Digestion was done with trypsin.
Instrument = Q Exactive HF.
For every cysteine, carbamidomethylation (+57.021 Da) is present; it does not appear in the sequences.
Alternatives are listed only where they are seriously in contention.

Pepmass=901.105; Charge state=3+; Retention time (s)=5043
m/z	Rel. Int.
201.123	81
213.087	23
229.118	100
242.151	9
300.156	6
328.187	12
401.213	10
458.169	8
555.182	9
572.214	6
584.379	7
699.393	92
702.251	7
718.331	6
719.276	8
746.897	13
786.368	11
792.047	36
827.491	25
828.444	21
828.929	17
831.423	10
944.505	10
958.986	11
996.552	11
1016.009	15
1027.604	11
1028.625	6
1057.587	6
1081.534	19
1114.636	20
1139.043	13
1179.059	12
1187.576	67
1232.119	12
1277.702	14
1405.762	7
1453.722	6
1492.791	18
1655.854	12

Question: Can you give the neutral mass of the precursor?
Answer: 2700.293 Da. Working: subtract the proton mass 1.00728 from the m/z, then multiply by 3.

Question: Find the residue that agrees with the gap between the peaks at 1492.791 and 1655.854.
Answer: The difference is 163.063, which corresponds to tyrosine (Y), residue mass 163.063.

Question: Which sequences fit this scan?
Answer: DLVPDMNNFYSQYSSIKPWLQR (99%)

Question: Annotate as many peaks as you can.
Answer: b2 229.12 | y5 699.39 | a2 201.12 | y19^2+ 1187.58 | y19^3+ 792.05 | y6 827.49 | internal-PD 213.09 | y9 1114.64 | y17^2+ 1081.53 | y12 1492.79 | y16^2+ 1016.01 | y10 1277.70 | y18^2+ 1139.04 | y12^2+ 746.90 | y19-NH3^2+ 1179.06 | y13 1655.85 | b3 328.19 | y8 1027.60 | y15^2+ 958.99 | internal-LQ 242.15 | internal-PDMN 458.17 | y11 1405.76 | internal-PDMNN 572.21